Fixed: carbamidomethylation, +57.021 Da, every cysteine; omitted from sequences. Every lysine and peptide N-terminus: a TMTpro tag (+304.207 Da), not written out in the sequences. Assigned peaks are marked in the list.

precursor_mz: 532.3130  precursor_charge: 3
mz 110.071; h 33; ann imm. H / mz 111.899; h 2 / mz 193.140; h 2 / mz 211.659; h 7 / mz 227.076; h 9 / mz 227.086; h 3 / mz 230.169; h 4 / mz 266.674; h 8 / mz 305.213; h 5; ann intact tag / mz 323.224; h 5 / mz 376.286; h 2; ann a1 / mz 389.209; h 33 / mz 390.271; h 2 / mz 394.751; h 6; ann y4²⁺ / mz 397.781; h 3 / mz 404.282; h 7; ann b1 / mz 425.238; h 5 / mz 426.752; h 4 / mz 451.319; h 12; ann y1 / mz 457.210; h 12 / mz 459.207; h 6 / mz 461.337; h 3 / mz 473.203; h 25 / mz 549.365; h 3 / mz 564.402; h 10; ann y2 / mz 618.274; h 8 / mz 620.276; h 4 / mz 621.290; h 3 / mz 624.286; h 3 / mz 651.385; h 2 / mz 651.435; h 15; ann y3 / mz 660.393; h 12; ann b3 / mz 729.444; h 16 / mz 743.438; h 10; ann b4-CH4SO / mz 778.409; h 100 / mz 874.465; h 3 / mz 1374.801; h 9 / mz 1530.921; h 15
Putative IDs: {"VQQM[Oxidation]HSLK": "99%"}
Mods: oxidation on M4; Formula: C57[13C]14H121N15[15N]4O19S; Calculated monoisotopic mass: 1593.9158 Da; Matched intensity: 27%; Neutral mass: 1593.917 Da

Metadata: Species: Rattus norvegicus. Conditions of this sample: material: primary neurons. Protease used: trypsin. Instrument = Orbitrap Exploris 480. Where isotope peaks gave a fragment's charge, it was converted to its singly charged m/z.